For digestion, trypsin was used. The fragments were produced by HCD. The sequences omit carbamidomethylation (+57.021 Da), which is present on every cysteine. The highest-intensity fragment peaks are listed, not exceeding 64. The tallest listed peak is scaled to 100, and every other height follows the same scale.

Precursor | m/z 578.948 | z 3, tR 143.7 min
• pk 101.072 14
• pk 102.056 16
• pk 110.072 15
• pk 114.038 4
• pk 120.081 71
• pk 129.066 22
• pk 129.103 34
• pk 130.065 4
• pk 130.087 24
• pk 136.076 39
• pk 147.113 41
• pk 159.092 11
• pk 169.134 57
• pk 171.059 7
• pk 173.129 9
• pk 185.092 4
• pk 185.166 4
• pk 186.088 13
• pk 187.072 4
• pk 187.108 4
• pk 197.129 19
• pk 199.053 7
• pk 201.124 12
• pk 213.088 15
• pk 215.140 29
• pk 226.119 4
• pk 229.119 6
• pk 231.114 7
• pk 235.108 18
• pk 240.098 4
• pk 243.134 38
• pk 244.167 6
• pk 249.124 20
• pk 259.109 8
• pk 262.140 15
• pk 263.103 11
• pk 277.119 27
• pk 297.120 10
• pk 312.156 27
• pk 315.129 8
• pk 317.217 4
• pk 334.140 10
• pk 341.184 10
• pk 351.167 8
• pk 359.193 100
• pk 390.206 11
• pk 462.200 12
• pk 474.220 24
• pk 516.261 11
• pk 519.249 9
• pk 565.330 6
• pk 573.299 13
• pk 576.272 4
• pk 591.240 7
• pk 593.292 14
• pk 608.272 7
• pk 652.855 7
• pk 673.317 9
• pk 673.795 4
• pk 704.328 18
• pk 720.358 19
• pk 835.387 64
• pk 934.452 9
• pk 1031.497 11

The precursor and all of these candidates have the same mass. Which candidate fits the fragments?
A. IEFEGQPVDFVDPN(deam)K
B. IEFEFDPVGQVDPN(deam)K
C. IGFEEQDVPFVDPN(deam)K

It's A: IEFEGQPVDFVDPN(deam)K.

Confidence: 99%
What each peak is: 147.113 = y1, 262.140 = y2, 359.193 = y3, 474.220 = y4, 573.299 = y5, 720.358 = y6, 835.387 = y7, 934.452 = y8, 1031.497 = y9, 516.261 = y9^2, 673.317 = y12^2, 243.134 = b2, 390.206 = b3, 519.249 = b4, 576.272 = b5, 704.328 = b6, 129.103 = y1-H2O, 130.087 = y1-NH3, 341.184 = y3-H2O, 215.140 = a2, 169.134 = internal PV-CO, 185.092 = internal DP-CO, 186.088 = internal GQ, 187.072 = internal EG, 197.129 = internal PV, 213.088 = internal DP, 226.119 = internal QP, 235.108 = internal DF-CO, 249.124 = internal EF-CO, 259.109 = internal EF-H2O, 263.103 = internal DF, 277.119 = internal EF, 297.120 = internal EGQ-H2O, 312.156 = internal PVD, 315.129 = internal EGQ, 334.140 = internal FEG, 462.200 = internal FEGQ, 101.072 = immonium Q, 102.056 = immonium E, 120.081 = immonium F